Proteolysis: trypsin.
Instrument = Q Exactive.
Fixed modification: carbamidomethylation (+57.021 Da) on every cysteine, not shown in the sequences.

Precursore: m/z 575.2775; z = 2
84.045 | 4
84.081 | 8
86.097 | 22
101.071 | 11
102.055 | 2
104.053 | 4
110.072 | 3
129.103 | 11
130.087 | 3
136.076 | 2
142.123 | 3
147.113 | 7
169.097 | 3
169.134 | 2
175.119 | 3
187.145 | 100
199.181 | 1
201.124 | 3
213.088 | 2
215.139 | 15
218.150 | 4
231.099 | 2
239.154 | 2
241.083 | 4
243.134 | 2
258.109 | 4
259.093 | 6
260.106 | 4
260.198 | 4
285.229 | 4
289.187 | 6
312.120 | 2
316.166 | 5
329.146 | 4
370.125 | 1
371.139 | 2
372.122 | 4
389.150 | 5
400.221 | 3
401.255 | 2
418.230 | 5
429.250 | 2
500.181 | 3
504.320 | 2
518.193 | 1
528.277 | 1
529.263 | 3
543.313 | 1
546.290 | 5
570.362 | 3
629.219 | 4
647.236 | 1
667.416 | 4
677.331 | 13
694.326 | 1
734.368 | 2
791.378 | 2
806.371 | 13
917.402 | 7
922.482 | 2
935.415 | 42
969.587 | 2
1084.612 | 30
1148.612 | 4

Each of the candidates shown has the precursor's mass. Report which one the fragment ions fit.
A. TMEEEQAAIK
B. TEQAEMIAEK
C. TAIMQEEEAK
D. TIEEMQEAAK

Best fit: D
Ion matches (b and y): 2 for A, 2 for B, 2 for C and 9 for D.

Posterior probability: 0.99
Interpreted peaks: {"a2": 187.15, "y8": 935.42, "immonium L/I": 86.10, "b2": 215.14, "y7": 806.37, "y6": 677.33, "immonium Q": 101.07, "y1-H2O": 129.10, "immonium K-NH3": 84.08, "y8-H2O": 917.40, "y1": 147.11, "y3": 289.19, "internal EE": 259.09, "y4": 418.23, "y5": 546.29, "internal EMQ": 389.15, "y2": 218.15, "internal QE": 258.11, "internal EE-H2O": 241.08, "immonium M": 104.05, "immonium E-H2O": 84.05, "internal MQ": 260.11, "internal QEA": 329.15, "y1-NH3": 130.09, "y5-NH3": 529.26, "y4-H2O": 400.22, "y2-NH3": 201.12, "internal EE-CO": 231.10, "immonium E": 102.06, "internal EMQ-H2O": 371.14, "internal IE": 243.13, "y5-H2O": 528.28, "internal EEMQ": 518.19}